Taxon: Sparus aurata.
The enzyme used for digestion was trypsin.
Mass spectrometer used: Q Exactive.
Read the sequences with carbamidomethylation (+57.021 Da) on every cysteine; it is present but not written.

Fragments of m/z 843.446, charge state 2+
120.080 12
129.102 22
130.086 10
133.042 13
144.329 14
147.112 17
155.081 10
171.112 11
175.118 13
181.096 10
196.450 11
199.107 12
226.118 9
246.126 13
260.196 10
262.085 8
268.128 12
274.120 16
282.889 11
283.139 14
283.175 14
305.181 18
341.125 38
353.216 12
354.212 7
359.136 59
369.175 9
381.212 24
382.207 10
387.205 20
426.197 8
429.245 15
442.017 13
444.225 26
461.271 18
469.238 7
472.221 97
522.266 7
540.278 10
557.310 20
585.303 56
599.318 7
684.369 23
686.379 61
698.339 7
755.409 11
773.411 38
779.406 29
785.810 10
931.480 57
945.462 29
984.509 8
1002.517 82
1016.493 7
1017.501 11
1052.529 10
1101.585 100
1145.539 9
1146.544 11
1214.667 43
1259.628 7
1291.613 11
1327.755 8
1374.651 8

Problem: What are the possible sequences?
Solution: PTCLIVASASPQGVSAK
Probability correct: 0.99

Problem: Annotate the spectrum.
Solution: 129.10 -> y1-H2O, 130.09 -> y1-NH3, 133.04 -> imm(C(cam)), 147.11 -> y1, 171.11 -> a2, 181.10 -> b2-H2O, 199.11 -> b2, 226.12 -> PQ internal, 246.13 -> CL-CO internal, 262.09 -> TC internal, 274.12 -> CL internal, 283.14 -> PQG internal, 305.18 -> y3, 341.13 -> b3-H2O, 359.14 -> b3, 382.21 -> PQGV internal, 387.21 -> y8 2+, 444.23 -> a4, 461.27 -> y5, 469.24 -> PQGVS internal, 472.22 -> b4, 540.28 -> PQGVSA internal, 557.31 -> a5, 585.30 -> b5, 684.37 -> b6, 686.38 -> y7, 755.41 -> b7, 773.41 -> y8, 931.48 -> y10, 984.51 -> y11-H2O, 1002.52 -> y11, 1101.59 -> y12, 1214.67 -> y13, 1327.76 -> y14

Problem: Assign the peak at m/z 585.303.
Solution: Ion: b5. m/z: 585.303. Corresponds to the first 5 residues (PTCLI), charge 1+.

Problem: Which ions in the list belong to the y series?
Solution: y1, y3, y5, y7, y8, y10, y11, y12, y13 and y14.